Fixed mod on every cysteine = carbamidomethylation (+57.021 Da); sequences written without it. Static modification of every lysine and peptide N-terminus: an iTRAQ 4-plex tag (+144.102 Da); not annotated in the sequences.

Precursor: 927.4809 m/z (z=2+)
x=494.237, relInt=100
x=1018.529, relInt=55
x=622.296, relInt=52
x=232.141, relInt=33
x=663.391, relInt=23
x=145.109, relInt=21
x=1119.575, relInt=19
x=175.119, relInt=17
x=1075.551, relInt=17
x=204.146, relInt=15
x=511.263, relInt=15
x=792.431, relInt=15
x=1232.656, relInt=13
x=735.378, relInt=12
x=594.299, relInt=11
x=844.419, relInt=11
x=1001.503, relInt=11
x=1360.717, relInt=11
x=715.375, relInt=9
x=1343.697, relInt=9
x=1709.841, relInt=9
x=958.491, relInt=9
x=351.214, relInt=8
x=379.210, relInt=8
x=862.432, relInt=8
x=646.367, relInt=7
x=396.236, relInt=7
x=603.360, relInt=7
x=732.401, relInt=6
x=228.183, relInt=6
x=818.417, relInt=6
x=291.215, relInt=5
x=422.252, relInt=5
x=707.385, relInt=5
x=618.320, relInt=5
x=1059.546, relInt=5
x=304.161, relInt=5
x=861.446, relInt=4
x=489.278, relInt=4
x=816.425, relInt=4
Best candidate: SFDQLTPEESKER
Posterior probability: 0.99
Could also be: nothing close
Formula: C74[13C]6H128N20[15N]2O28
Share of listed intensity explained: 82%
Bond coverage: 10 of 12
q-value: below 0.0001
Organism: Mus musculus
Fragment matches: 145.109 -> tag ion, 175.119 -> y(1), 204.146 -> a(1), 232.141 -> b(1), 304.161 -> y(2), 351.214 -> a(2), 379.210 -> b(2), 489.278 -> internal ESK, 494.237 -> b(3), 594.299 -> a(4), 618.320 -> internal EESK, 622.296 -> b(4), 646.367 -> y(4)-17, 663.391 -> y(4), 707.385 -> a(5), 715.375 -> internal PEESK, 735.378 -> b(5), 792.431 -> y(5), 818.417 -> b(6)-18, 844.419 -> internal PEESKE, 1001.503 -> y(7)-17, 1018.529 -> y(7), 1119.575 -> y(8), 1232.656 -> y(9), 1343.697 -> y(10)-17, 1360.717 -> y(10)

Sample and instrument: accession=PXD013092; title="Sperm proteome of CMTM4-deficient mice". The material is from Mus musculus. Enzyme used for proteolysis: trypsin. Measured on Q Exactive.